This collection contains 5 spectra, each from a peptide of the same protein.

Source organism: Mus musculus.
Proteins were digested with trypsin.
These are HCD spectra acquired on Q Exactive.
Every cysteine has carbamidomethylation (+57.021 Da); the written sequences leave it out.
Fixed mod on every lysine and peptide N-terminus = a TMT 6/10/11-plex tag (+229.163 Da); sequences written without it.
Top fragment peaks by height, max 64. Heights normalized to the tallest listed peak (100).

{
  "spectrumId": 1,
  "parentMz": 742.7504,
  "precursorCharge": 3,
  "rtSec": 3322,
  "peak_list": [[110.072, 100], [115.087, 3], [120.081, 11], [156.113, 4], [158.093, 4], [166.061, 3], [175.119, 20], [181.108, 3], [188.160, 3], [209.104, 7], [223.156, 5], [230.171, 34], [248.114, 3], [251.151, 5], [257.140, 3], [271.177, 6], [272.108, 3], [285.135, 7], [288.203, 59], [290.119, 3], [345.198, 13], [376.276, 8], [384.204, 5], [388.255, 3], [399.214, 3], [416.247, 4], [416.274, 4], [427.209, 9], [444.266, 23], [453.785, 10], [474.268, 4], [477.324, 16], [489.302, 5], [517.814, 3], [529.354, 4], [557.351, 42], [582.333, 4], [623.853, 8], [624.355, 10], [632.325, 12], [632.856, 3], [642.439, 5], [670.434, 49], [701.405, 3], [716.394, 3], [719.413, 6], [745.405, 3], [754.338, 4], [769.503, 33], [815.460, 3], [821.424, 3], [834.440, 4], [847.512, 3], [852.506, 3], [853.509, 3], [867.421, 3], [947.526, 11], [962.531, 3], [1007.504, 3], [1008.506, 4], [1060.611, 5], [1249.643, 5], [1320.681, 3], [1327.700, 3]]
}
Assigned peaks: 110.072 [immonium H], 120.081 [immonium F], 158.093 [y1-NH3], 175.119 [y1], 181.108 [int. HA-CO], 209.104 [int. HA], 230.171 [cleaved tag], 271.177 [y2-NH3], 288.203 [y2], 345.198 [b1], 416.274 [a2], 444.266 [b2], 453.785 [b6 2+], 474.268 [y4], 489.302 [b7 2+], 517.814 [b8 2+], 529.354 [a3], 557.351 [b3], 582.333 [b9 2+], 623.853 [b10-H2O 2+], 624.355 [b10-H2O 2+ isotope], 632.856 [b10 2+], 642.439 [a4], 670.434 [b4], 716.394 [y6], 769.503 [b5], 815.460 [y7], 962.531 [y8], 1249.643 [y11], 1320.681 [y12]
Call: DVIIVHAGETFVLEADIR
Assignment confidence: almost certain, 99%

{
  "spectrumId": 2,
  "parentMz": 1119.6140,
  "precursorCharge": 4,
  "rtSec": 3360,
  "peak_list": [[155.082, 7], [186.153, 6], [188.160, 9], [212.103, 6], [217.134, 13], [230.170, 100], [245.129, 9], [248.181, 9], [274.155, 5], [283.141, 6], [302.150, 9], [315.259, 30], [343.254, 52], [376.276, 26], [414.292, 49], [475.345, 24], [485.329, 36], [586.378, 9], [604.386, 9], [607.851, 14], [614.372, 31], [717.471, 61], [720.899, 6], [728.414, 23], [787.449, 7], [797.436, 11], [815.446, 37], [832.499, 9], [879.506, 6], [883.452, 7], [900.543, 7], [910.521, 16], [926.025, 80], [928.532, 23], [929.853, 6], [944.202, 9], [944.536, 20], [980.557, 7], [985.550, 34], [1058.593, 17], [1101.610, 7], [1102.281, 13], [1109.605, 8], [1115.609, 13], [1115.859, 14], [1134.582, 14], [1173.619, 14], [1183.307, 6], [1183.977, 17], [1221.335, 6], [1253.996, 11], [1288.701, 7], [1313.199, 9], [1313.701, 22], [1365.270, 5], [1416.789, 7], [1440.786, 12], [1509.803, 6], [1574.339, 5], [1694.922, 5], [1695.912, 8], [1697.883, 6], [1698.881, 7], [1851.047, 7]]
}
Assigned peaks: 155.082 [int. GP], 212.103 [int. PN], 217.134 [int. PF-CO], 230.170 [cleaved tag], 245.129 [int. PF], 283.141 [int. PNA], 302.150 [int. GPF], 315.259 [a1], 343.254 [b1], 376.276 [y1], 414.292 [b2], 475.345 [y2], 485.329 [b3], 586.378 [y3-H2O], 604.386 [y3], 607.851 [y8 2+], 614.372 [b4], 717.471 [y4], 720.899 [y10 2+], 728.414 [b5], 787.449 [a6], 797.436 [b6-H2O], 815.446 [b6], 832.499 [y5], 910.521 [y22 3+], 926.025 [y14 2+], 928.532 [b7], 944.202 [y23 3+], 944.536 [y23 3+ isotope], 985.550 [b8], 1058.593 [y7], 1101.610 [y27 3+], 1173.619 [b10], 1183.307 [y30 3+], 1313.199 [b23 2+], 1313.701 [b23 2+ isotope], 1365.270 [y22 2+], 1440.786 [y10], 1509.803 [b27-NH3 2+], 1851.047 [y14]
Call: IAAENSIGMGPFVETPNALVIRDPITVPERPEDLEVK
Assignment confidence: almost certain, 99%

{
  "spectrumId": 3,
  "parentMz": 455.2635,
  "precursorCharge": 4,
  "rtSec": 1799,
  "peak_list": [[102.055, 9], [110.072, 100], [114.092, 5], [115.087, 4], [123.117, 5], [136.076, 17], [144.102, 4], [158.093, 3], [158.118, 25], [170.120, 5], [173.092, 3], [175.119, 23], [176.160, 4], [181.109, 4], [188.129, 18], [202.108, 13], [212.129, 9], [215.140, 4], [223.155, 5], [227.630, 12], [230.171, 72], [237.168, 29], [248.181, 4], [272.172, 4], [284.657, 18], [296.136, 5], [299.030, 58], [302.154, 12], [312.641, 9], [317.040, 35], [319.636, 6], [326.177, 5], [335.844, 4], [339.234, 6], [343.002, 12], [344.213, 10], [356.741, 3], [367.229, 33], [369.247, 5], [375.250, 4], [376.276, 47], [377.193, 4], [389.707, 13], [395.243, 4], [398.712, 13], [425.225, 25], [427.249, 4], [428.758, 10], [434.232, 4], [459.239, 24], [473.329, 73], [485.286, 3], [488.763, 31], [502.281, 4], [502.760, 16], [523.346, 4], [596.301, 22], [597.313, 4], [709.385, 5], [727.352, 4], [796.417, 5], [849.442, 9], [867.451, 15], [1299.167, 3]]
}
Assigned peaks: 102.055 [immonium E], 110.072 [immonium H], 230.171 [cleaved tag], 237.168 [y2 2+], 296.136 [int. SAH], 344.213 [b1], 376.276 [y1], 389.707 [b5-H2O 2+], 398.712 [b5 2+], 425.225 [b6-H2O 2+], 434.232 [b6 2+], 459.239 [b2], 473.329 [y2], 502.760 [b7 2+], 596.301 [b3], 709.385 [b4], 796.417 [b5], 849.442 [b6-H2O], 867.451 [b6]
Call: NDHISAHLEVPK
Assignment confidence: almost certain, 99%

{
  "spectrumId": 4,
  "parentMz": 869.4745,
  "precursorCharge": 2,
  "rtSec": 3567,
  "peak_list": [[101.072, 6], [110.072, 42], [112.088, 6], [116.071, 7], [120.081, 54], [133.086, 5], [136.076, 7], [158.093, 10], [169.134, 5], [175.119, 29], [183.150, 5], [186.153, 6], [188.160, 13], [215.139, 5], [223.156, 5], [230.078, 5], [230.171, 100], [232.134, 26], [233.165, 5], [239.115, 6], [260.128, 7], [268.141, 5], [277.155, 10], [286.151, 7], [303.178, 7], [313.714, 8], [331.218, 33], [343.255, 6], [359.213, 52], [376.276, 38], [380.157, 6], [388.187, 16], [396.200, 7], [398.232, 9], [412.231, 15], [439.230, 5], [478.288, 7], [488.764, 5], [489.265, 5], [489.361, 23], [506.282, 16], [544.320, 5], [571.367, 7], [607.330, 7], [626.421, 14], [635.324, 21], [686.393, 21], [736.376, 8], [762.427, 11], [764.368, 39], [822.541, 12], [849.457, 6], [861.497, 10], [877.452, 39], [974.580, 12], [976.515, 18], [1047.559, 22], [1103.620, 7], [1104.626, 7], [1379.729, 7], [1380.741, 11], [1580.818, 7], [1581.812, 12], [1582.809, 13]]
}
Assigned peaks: 101.072 [immonium Q], 112.088 [immonium R-NH3], 120.081 [immonium F], 158.093 [y1-NH3], 175.119 [y1], 230.171 [cleaved tag], 286.151 [y2-NH3], 303.178 [y2], 331.218 [a1], 359.213 [b1], 478.288 [a2], 506.282 [b2], 544.320 [y4], 607.330 [a3], 635.324 [b3], 736.376 [a4], 762.427 [y6], 764.368 [b4], 849.457 [a5], 861.497 [y7], 877.452 [b5], 974.580 [y8], 976.515 [b6], 1047.559 [b7], 1103.620 [y9], 1104.626 [y9 isotope], 1379.729 [y11], 1380.741 [y11 isotope]
Call: EFEELVAFIQQR
Assignment confidence: almost certain, 99%

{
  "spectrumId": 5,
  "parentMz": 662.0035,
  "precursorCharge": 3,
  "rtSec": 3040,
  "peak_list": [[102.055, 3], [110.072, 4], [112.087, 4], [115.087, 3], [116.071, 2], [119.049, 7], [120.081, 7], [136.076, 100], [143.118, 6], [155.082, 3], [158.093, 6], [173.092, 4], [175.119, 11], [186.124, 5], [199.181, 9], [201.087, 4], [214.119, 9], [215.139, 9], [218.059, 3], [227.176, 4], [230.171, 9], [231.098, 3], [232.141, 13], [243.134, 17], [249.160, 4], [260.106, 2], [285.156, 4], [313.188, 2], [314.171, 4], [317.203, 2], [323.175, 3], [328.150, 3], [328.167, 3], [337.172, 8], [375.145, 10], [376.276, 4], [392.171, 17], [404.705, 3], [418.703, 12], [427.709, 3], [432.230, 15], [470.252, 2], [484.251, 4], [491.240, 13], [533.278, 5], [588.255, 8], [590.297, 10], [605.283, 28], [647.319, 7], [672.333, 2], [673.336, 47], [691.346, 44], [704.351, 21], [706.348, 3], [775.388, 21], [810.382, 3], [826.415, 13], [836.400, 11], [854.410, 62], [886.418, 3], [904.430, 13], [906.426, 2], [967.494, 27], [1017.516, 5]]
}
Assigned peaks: 102.055 [immonium E], 112.087 [immonium R-NH3], 136.076 [immonium Y], 158.093 [y1-NH3], 173.092 [int. EA-CO], 175.119 [y1], 186.124 [int. VN-CO], 199.181 [int. II-CO], 201.087 [int. EA], 214.119 [int. VN], 215.139 [int. IE-CO], 218.059 [int. CG], 227.176 [int. II], 230.171 [cleaved tag], 232.141 [y2], 243.134 [int. IE], 260.106 [int. VC], 285.156 [int. AVN], 313.188 [int. VNV], 314.171 [int. IEA], 317.203 [b1], 375.145 [y3-NH3], 392.171 [y3], 432.230 [b2], 491.240 [y4], 533.278 [b3], 588.255 [y5-NH3], 590.297 [b4], 605.283 [y5], 673.336 [b5-H2O], 691.346 [b5], 704.351 [y6], 775.388 [y7], 826.415 [a6], 836.400 [b6-H2O], 854.410 [b6], 886.418 [y8-H2O], 904.430 [y8], 967.494 [b7], 1017.516 [y9]
Call: SDTGTYIIEAVNVCGR
Assignment confidence: almost certain, 99%

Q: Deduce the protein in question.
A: Titin (Ttn, A2ASS6).